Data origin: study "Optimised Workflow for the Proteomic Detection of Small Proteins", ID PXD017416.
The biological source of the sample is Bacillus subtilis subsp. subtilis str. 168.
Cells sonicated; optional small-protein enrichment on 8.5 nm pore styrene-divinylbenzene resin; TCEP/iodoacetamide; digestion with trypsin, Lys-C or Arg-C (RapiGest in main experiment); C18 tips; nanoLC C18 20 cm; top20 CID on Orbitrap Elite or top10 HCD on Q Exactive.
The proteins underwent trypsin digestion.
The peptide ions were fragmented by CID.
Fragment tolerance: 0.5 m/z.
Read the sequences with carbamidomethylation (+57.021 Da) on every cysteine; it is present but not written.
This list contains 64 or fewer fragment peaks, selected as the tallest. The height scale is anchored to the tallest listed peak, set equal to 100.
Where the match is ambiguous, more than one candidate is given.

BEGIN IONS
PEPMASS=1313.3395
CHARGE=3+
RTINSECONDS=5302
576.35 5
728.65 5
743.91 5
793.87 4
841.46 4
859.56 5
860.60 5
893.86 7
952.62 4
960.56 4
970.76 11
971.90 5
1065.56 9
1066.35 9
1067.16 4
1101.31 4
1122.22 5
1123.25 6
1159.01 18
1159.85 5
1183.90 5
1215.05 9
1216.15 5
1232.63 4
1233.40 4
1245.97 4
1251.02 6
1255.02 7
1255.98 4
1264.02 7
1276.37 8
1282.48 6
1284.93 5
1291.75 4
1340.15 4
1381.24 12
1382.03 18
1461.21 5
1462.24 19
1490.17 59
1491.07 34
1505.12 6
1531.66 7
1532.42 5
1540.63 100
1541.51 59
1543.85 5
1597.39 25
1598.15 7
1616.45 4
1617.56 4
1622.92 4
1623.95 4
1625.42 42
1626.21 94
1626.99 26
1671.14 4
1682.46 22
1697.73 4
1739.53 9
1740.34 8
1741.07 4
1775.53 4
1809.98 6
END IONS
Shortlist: {"FLEADIGITGCNFAIADTGSVSLVTNEGN[Deamidated]GRLVSTLPK": "80%", "FLEADIGITGCNFAIADTGSVSLVTN[Deamidated]EGNGRLVSTLPK": "10%"}
The fragments leave the site open.
From protein: Lactate utilization protein B (lutB, O07021)
Position in protein: 197-234
Species: Bacillus subtilis
Interpreted peaks (top candidate): 1540.63 = y30(2+), 1490.17 = y29(2+), 1625.42 = y32(2+), 1159.01 = y23(2+), 1381.24 = y27(2+), 970.76 = y9, 1065.56 = y21(2+), 1215.05 = y24(2+), 1739.53 = y34(2+), 1123.25 = y22(2+), 743.91 = y14(2+), 859.56 = b8, 1461.21 = y28(2+), 971.90 = y9 isotope, 576.35 = b5, 1623.95 = b15 isotope, 952.62 = y9-H2O, 1741.07 = b34(2+), 1622.92 = b15, 1291.75 = b12, 841.46 = b8-H2O, 960.56 = b9